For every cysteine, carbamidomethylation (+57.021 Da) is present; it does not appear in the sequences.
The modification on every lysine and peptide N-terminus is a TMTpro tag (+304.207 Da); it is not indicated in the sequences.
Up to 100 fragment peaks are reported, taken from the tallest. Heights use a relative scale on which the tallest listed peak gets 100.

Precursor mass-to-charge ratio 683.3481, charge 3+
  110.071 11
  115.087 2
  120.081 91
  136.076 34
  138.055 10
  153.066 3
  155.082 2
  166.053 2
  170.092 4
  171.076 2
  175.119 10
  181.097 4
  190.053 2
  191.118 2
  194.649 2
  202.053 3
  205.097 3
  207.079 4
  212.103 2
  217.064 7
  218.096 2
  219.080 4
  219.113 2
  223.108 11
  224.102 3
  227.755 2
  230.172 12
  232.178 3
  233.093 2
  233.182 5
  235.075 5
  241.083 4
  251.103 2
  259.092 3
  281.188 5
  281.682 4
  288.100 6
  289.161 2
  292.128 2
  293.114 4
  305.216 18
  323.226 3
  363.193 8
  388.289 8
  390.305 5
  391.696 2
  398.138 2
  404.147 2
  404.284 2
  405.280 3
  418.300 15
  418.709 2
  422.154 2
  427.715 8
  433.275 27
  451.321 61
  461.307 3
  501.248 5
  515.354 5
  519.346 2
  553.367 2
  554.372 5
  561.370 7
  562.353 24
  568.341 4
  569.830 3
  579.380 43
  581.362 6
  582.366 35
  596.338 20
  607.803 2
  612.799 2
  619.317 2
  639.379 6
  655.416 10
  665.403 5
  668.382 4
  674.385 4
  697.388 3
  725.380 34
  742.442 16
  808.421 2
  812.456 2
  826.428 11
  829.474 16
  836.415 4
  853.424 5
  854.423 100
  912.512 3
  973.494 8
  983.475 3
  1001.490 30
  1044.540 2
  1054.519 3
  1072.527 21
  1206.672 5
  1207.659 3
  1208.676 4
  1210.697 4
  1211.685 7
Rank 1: QYEEFAM(+15.99)SYQK
Posterior probability: 99%
Mods: oxidation on M7; Monoisotopic mass: 2047.0218 Da; Error: +0.3 ppm; Cleavages seen: 10 of 10; Organism: Homo sapiens; Measured neutral mass: 2047.022 Da; Order not shown by the fragments: none
Annotation: 120.08 is F immonium, 136.08 is Y immonium, 191.12 is int. FA-CO, 207.08 is int. M(+15.99)S-CO, 217.06 is int. M(+15.99)S-H2O, 219.08 is int. AM(+15.99), 219.11 is int. FA, 223.11 is int. SY-CO, 233.09 is int. SY-H2O, 235.08 is int. M(+15.99)S, 241.08 is int. EE-H2O, 251.10 is int. SY, 259.09 is int. EE, 281.68 is y2-NH3(2+), 292.13 is int. YQ, 293.11 is int. YE, 305.22 is tag ion, 398.14 is int. M(+15.99)SY, 404.15 is int. YEE-H2O, 405.28 is a1, 422.15 is int. YEE, 433.28 is b1, 451.32 is y1, 561.37 is y2-H2O, 562.35 is y2-NH3, 568.34 is a2, 579.38 is y2, 596.34 is b2, 697.39 is a3, 725.38 is b3, 742.44 is y3, 812.46 is y4-NH3, 826.43 is a4, 829.47 is y4, 836.42 is b4-H2O, 854.42 is b4, 912.51 is y5-CH4SO, 973.49 is a5, 983.48 is b5-H2O, 1001.49 is b5, 1044.54 is a6, 1054.52 is b6-H2O, 1072.53 is b6

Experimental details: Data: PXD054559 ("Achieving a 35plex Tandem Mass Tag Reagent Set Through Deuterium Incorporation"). Sample species: Homo sapiens. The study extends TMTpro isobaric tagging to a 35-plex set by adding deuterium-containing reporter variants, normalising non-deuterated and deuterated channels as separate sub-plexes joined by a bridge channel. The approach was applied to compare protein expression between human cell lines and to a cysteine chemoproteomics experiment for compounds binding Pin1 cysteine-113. Experimental condition: material: cells. Proteins were digested with trypsin. MS/MS fragmentation: HCD.